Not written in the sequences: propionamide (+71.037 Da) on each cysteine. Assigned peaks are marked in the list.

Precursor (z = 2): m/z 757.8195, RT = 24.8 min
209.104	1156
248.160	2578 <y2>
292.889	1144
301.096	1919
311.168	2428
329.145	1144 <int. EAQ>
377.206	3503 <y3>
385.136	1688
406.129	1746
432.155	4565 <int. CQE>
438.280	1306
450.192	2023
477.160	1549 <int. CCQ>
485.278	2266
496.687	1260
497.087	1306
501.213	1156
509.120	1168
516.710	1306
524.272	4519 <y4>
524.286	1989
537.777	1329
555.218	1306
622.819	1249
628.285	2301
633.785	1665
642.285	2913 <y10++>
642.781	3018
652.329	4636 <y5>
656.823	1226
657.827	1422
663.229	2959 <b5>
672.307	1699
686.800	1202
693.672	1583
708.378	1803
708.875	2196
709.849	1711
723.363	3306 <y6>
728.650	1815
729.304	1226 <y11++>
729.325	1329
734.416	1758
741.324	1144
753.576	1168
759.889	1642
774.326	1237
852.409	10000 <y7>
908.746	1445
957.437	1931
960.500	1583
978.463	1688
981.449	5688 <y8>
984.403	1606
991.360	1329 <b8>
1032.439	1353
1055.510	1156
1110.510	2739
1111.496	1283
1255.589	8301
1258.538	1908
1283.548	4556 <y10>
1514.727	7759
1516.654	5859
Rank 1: GCCQEEAQFETK 99%
Modifications: only the fixed ones | Formula: C61H95N17O24S2 | Calculated monoisotopic mass: 1513.6177 Da | Matched intensity: 36% | Backbone bonds with an ion: 9 of 11 | Protein match: Selenoprotein F (SELENOF, O60613) | Position in protein: 72-83 | Species: Homo sapiens | Observed mass: 1513.624 Da

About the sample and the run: Material from Homo sapiens was analysed. Experimental condition: material: cerebral cortex; clinical group: Alzheimer disease; extract: sarkosyl-insoluble fraction. The sample was digested using trypsin. Which instrument? timsTOF Pro.